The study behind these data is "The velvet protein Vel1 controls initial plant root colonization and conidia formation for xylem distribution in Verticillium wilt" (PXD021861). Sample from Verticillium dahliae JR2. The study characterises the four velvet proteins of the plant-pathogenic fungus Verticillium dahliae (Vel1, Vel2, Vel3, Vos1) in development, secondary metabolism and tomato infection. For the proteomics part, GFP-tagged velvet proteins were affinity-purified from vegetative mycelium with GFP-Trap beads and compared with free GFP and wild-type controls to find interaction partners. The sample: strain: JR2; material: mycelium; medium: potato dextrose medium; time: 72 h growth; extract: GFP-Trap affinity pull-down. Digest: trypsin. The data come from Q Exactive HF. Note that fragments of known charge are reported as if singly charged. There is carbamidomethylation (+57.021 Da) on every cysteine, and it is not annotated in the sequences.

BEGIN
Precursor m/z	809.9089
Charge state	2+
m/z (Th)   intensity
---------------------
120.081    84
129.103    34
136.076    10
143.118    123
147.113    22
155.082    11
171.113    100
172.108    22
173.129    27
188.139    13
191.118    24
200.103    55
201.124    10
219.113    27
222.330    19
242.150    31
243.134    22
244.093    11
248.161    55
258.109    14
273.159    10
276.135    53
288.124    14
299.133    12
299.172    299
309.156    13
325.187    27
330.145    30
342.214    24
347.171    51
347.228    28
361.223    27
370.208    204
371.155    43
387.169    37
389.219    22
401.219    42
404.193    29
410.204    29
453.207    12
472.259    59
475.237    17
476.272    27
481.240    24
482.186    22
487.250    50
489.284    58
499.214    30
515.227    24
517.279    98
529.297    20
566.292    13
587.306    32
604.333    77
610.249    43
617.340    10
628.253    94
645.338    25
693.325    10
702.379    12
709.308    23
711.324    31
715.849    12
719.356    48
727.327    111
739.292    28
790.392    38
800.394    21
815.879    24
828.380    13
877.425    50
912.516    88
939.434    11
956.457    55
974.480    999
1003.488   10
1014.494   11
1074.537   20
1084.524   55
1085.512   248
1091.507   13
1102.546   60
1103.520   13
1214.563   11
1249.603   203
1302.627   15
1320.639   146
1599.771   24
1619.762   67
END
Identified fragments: y1 (147.113), y2 (248.161), y3 (347.228), y4 (476.272), y5 (604.333), y6 (719.356), y7 (790.392), y8 (877.425), y9 (974.480), y10 (1102.546), y11 (1249.603), y12 (1320.639), b2 (171.113), b3 (299.172), b4 (370.208), b5 (517.279), b6 (645.338), y1-H2O (129.103), y5-NH3 (587.306), y9-H2O (956.457), y10-H2O (1084.524), y10-NH3 (1085.512), y12-H2O (1302.627), y13-H2O^2 (715.849), a2 (143.118), a4 (342.214), a5 (489.284), a6 (617.340), internal QA-CO (172.108), internal VT-CO (173.129), internal AF-CO (191.118), internal QA (200.103), internal VT (201.124), internal AF (219.113), internal LQ (242.150), internal DQ (244.093), internal QE (258.109), internal FQ (276.135), internal QAF (347.171), internal PSAD (371.155), internal PSADQ (499.214), internal PSADQE (628.253), immonium F (120.081)
Sequence: GLQAFQPSADQEVTK (99%)
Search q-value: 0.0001 | Precursor neutral mass: 1617.803 Da